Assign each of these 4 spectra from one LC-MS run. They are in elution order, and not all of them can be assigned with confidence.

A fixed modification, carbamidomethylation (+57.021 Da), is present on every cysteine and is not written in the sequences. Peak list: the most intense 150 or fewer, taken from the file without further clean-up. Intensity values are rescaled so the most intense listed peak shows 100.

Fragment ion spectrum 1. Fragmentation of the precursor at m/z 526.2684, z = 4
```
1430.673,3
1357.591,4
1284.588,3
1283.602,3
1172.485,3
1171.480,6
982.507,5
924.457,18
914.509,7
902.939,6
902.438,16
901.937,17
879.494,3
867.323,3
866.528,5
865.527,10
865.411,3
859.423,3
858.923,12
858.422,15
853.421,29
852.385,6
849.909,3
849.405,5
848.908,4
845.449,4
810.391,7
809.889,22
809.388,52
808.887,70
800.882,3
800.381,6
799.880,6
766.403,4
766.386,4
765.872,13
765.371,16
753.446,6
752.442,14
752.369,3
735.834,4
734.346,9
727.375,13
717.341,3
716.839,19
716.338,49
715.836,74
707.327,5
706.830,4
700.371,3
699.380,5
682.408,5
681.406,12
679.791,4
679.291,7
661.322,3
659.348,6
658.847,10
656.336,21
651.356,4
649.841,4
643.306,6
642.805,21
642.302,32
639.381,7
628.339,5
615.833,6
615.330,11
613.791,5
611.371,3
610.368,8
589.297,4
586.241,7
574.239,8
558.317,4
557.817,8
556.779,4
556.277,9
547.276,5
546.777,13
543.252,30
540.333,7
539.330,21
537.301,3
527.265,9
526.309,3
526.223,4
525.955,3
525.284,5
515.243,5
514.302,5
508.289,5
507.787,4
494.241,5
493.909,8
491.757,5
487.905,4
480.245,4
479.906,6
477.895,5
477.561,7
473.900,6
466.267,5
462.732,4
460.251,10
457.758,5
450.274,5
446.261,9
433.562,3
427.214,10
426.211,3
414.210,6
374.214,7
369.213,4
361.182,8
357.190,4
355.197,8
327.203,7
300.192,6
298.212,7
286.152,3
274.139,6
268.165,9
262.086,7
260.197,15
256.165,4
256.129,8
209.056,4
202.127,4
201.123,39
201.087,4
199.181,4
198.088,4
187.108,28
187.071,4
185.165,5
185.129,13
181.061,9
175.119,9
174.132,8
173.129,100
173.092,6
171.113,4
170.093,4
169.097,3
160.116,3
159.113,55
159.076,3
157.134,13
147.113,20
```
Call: SLVSVSVFGDEHQRN(deam)GELK
Confidence: confident, 98%
Next best: n/a
Modified residues: deamidation on N15 | Monoisotopic mass: 2101.0440 Da | Measured neutral mass: 2101.044 Da | Order not fixed by the main ion series: S1-L2, Q13-N15, G16-E17
Marked peaks:
ion	m/z
a_2	173.129
y_12++	715.836
y_14++	808.887
VS-CO internal	159.113
y_14++ isotope	809.388
y_12++ isotope	716.338
b_2	201.123
y_11++	642.302
VS internal	187.108
y_14++ 2nd isotope	809.889
y_11++ isotope	642.805
y_1	147.113
y_12++ 2nd isotope	716.839
y_16++	901.937
y_13++	765.371
y_16++ isotope	902.438
y_15++	858.422
y_2	260.197
y_13++ isotope	765.872
y_15++ isotope	858.923
y_9++	556.277
y_4	446.261
SVS-H2O internal	256.129
a_2 isotope	174.132
y_14++ 3rd isotope	810.391
y_12+++	477.561
y_14-NH3++	800.381
y_16++ 2nd isotope	902.939
y_14-H2O++	799.880
SVS internal	274.139
y_11++ 2nd isotope	643.306
b_3	300.192
y_12-NH3++	707.327
y_6-H2O	699.380
y_8++	491.757
y_10++	613.791
y_12+++ isotope	477.895
y_8	982.507
b_4-H2O	369.213
GE internal	187.071
y_12-H2O++	706.830
y_9++ isotope	556.779
b_2 isotope	202.127
y_7	845.449
y_15++ 2nd isotope	859.423
y_14-NH3++ isotope	800.882
y_11	1283.602
y_12	1430.673
VS-CO internal isotope	160.116
GE-CO internal	159.076
VS-H2O internal	169.097
y_12++ 3rd isotope	717.341

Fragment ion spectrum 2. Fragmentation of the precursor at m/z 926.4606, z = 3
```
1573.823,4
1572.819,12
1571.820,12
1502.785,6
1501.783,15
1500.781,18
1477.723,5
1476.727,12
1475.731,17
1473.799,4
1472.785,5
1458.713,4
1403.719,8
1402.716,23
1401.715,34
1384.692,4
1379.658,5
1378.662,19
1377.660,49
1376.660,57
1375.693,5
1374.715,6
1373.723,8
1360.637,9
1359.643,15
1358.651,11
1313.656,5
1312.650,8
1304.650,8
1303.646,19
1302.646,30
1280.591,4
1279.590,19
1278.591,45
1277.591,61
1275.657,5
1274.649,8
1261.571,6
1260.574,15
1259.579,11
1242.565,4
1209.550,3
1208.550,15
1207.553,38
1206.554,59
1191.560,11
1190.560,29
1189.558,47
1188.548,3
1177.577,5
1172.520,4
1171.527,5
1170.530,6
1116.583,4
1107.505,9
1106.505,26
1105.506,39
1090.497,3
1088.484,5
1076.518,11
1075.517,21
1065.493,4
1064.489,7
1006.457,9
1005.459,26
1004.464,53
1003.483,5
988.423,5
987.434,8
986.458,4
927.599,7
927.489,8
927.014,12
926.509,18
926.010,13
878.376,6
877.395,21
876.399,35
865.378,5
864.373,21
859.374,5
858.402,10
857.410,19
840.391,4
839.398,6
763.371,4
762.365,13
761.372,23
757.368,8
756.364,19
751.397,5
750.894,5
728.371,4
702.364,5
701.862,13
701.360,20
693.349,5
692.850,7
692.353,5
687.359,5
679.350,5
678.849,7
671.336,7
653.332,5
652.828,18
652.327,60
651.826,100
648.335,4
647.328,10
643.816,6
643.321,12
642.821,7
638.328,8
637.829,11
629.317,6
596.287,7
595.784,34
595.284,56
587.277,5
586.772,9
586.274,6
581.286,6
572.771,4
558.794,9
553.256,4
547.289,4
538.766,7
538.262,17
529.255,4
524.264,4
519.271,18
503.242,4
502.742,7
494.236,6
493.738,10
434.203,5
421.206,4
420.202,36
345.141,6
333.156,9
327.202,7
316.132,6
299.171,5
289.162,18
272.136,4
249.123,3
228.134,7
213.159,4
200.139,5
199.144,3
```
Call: ADERGNITFANLVVATTQN(deam)NQVMNR
Confidence: likely, 65%
Next best: ADERGNITFANLVVATTQNN(deam)QVMNR (unlikely, 30%)
Same sequence; the site is what is uncertain.
Measured neutral mass: 2776.360 Da
Marked peaks (best match):
ion	m/z
b_12++	651.826
y_11	1277.591
b_12++ isotope	652.327
y_10	1206.554
y_12	1376.660
b_11++	595.284
y_12 isotope	1377.660
b_11	1189.558
y_11 isotope	1278.591
y_9	1105.506
y_10 isotope	1207.553
y_3	420.202
y_7	876.399
b_13	1401.715
b_11++ isotope	595.784
b_12	1302.646
b_11 isotope	1190.560
y_9 isotope	1106.505
b_13 isotope	1402.716
y_6	761.372
b_10	1075.517
b_13++	701.360
b_8	857.410
b_12 isotope	1303.646
y_12 2nd isotope	1378.662
b_7	756.364
y_11 2nd isotope	1279.590
b_14	1500.781
y_2	289.162
y_4	519.271
b_12++ 2nd isotope	652.828
b_10++	538.262
y_13	1475.731
y_10 2nd isotope	1208.550
y_11-NH3	1260.574
b_14 isotope	1501.783
y_12-NH3	1359.643
b_13++ isotope	701.862
y_13 isotope	1476.727
b_15	1571.820
b_15 isotope	1572.819
b_11 2nd isotope	1191.560
b_10 isotope	1076.518
y_11-H2O	1259.579
y_12-H2O	1358.651
y_5	647.328
b_9-H2O++	493.738
y_9 2nd isotope	1107.505
b_11-NH3++	586.772
FAN internal	333.156
y_12-NH3 isotope	1360.637
b_7 isotope	757.368
a_12	1274.649
b_13 2nd isotope	1403.719
b_12 2nd isotope	1304.650
a_13	1373.723
NLV internal	327.202
b_13-NH3++	692.850
NI internal	228.134
b_9++	502.742
b_12-H2O++	642.821
b_10++ isotope	538.766
b_11++ 2nd isotope	596.287
b_9-H2O++ isotope	494.236
b_14 2nd isotope	1502.785
b_11-H2O++	586.274
b_8-H2O	839.398
y_11-NH3 isotope	1261.571
TQN(deam) internal	345.141
a_13 isotope	1374.715
y_13 2nd isotope	1477.723
TFAN internal	434.203
y_7-NH3	859.374
NI-CO internal	200.139
ANL internal	299.171
b_13-NH3++ isotope	693.349
b_13++ 2nd isotope	702.364
b_12++ 3rd isotope	653.332
a_14	1472.785
b_14++ isotope	751.397
b_14++	750.894
y_12 3rd isotope	1379.658
y_9-NH3	1088.484
b_13-H2O++	692.353
b_11-NH3++ isotope	587.277
a_12 isotope	1275.657
b_10-H2O++	529.255
y_5 isotope	648.335
y_3 isotope	421.206
b_15 2nd isotope	1573.823
y_11 3rd isotope	1280.591
b_9++ isotope	503.242
LV internal	213.159
b_8-NH3	840.391
a_7	728.371
a_14 isotope	1473.799
y_9++	553.256
y_13-NH3	1458.713
y_2-NH3	272.136
b_13-NH3	1384.692
y_10 3rd isotope	1209.550
VV internal	199.144
y_10-H2O	1188.548
TF internal	249.123

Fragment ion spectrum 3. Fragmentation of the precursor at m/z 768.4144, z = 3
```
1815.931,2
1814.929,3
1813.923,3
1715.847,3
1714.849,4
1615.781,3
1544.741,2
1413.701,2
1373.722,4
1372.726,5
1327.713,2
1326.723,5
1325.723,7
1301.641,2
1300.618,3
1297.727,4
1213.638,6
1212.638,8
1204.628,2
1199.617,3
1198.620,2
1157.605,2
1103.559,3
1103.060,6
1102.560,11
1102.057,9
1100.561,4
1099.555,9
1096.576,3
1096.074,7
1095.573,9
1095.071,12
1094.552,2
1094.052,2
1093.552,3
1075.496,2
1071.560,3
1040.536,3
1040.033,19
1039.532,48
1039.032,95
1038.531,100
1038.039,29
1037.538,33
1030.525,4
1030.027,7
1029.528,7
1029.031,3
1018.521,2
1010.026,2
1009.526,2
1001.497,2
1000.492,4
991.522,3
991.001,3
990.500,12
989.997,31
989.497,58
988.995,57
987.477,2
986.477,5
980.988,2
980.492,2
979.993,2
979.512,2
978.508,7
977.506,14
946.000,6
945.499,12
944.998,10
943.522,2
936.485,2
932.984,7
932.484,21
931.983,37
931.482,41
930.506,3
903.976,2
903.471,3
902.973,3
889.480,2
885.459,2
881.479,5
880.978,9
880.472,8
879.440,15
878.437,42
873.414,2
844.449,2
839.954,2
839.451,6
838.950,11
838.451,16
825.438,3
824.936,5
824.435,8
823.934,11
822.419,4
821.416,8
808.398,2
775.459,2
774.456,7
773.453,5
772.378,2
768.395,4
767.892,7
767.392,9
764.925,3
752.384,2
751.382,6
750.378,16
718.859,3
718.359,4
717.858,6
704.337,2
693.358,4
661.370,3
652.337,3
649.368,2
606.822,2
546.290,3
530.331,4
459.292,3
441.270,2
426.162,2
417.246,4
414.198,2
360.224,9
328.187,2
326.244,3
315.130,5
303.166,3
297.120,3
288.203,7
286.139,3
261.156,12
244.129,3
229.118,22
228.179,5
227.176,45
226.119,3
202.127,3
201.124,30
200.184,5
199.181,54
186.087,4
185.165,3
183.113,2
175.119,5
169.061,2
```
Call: LLVDGEFRPAGGIVGAGFEELR picked at isotope +1
Confidence: confident, 99%
Next best: n/a
Modified residues: none | Monoisotopic mass: 2301.2117 Da | Measured neutral mass: 2302.221 Da (M+1 peak) | Order not fixed by the main ion series: F7-R8, P9-A10
Marked peaks:
ion	m/z
y_20++	1038.531
y_20++ isotope	1039.032
y_19++ isotope	989.497
y_19++	988.995
a_2	199.181
y_20++ 2nd isotope	1039.532
b_2	227.176
y_8	878.437
y_18++	931.482
y_18++ isotope	931.983
y_19++ 2nd isotope	989.997
y_18++ 2nd isotope	932.484
y_20++ 3rd isotope	1040.033
y_16++	838.451
y_6	750.378
y_8 isotope	879.440
y_9	977.506
y_21++	1095.071
y_19++ 3rd isotope	990.500
y_16++ isotope	838.950
y_21++ isotope	1095.573
b_12	1212.638
y_7	821.416
b_13	1325.723
y_2	288.203
y_9 isotope	978.508
y_20-H2O++ isotope	1030.027
y_18++ 3rd isotope	932.984
y_21++ 2nd isotope	1096.074
y_20-H2O++	1029.528
b_12 isotope	1213.638
y_6 isotope	751.382
y_16++ 2nd isotope	839.451
y_1	175.119
b_2 isotope	228.179
a_2 isotope	200.184
b_13 isotope	1326.723
y_14	1372.726
y_7 isotope	822.419
AGG internal	186.087
y_5	693.358
y_20-H2O++ 2nd isotope	1030.525
y_3	417.246
y_14 isotope	1373.722
a_13	1297.727
y_4	546.290
y_21++ 3rd isotope	1096.576
PAG internal	226.119
b_8	930.506
y_17++	902.973
y_17++ isotope	903.471
b_3	326.244
y_17++ 2nd isotope	903.976
y_9 2nd isotope	979.512
y_19-H2O++ isotope	980.492
LVD internal	328.187
y_19-H2O++ 2nd isotope	980.988
y_16++ 3rd isotope	839.954
y_12	1204.628
b_12++	606.822
y_6 2nd isotope	752.384
b_4	441.270
y_19-H2O++	979.993

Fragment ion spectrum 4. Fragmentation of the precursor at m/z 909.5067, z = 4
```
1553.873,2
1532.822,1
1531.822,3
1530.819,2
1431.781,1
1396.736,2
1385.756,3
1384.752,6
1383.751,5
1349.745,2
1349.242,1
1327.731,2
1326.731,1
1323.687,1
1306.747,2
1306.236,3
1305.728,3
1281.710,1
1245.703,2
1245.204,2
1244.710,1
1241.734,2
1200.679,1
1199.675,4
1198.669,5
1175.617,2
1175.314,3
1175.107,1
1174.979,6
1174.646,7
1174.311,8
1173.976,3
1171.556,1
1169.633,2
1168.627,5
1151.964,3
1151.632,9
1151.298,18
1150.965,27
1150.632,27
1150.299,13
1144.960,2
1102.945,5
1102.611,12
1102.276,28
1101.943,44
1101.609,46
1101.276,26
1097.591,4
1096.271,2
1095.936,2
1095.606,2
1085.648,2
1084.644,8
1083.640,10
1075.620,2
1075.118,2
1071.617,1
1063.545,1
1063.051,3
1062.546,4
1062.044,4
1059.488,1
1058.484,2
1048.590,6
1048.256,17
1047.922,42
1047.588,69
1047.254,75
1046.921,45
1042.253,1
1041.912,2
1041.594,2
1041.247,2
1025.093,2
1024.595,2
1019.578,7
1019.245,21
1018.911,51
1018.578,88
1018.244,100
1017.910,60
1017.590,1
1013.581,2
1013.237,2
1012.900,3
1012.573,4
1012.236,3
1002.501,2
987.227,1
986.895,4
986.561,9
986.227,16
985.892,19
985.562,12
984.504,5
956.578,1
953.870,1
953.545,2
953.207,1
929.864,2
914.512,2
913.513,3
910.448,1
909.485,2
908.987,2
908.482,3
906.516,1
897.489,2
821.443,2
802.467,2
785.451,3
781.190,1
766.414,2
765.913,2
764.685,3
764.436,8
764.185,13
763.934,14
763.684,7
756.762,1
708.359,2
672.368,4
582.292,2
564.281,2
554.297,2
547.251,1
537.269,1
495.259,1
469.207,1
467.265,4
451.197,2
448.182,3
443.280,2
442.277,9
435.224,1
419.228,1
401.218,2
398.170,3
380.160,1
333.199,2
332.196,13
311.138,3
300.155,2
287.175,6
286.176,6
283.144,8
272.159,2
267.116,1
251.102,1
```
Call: LAFYSPPAAARPLETPAGLRPLMSLVQITEPGIR picked at isotope +2
Confidence: probable, 90%
Next best: n/a
Modified residues: none | Monoisotopic mass: 3631.9912 Da | Measured neutral mass: 3633.998 Da (M+2 peak) | Order not fixed by the main ion series: A8-R11, P12-E14, P16-R20, P21-V26, T29-E30, P31-R34
Marked peaks:
ion	m/z
y_29+++ isotope	1018.244
y_29+++ 2nd isotope	1018.578
y_30+++ isotope	1047.254
y_30+++ 2nd isotope	1047.588
y_29+++	1017.910
y_29+++ 3rd isotope	1018.911
y_31+++ isotope	1101.609
y_30+++	1046.921
y_31+++ 2nd isotope	1101.943
y_30+++ 3rd isotope	1047.922
y_31+++ 3rd isotope	1102.276
y_32+++ isotope	1150.632
y_32+++ 2nd isotope	1150.965
y_31+++	1101.276
y_28+++ isotope	985.892
y_32+++ 3rd isotope	1151.298
y_28+++ 2nd isotope	986.227
y_32+++	1150.299
b_3	332.196
y_28+++	985.562
y_4	442.277
y_28+++ 3rd isotope	986.561
FY-CO internal	283.144
y_33+++ isotope	1174.311
y_33+++ 2nd isotope	1174.646
y_33+++ 3rd isotope	1174.979
y_6	672.368
a_4	467.265
FY internal	311.138
y_33+++	1173.976
FYS internal	398.170
y_8	913.513
y_7	785.451
b_3 isotope	333.199
y_27+++ isotope	953.545
y_20++ isotope	1075.620
y_20++	1075.118
b_5	582.292
b_5-H2O	564.281
y_4 isotope	443.280
y_23++ isotope	1245.204
y_5-NH3	554.297
y_19++	1024.595
y_19++ isotope	1025.093
y_23++ 2nd isotope	1245.703
y_14	1553.873
y_8 isotope	914.512
y_27+++	953.207
FYS-H2O internal	380.160
AFYS internal	469.207
YS internal	251.102
y_23++	1244.710
b_4	495.259

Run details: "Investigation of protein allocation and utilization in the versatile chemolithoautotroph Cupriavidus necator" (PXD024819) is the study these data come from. Sample source (organism): Cupriavidus necator H16. The sample: strain: H16 (DSM 428); genome: GCA_000009285.2; material: whole cells; setting: chemostat steady state; medium: minimal medium, ammonium limitation (fructose carbon source); dilution rate: 0.20 per hour. For digestion, trypsin was used. The spectra come from Q Exactive HF, and fragmentation was by HCD.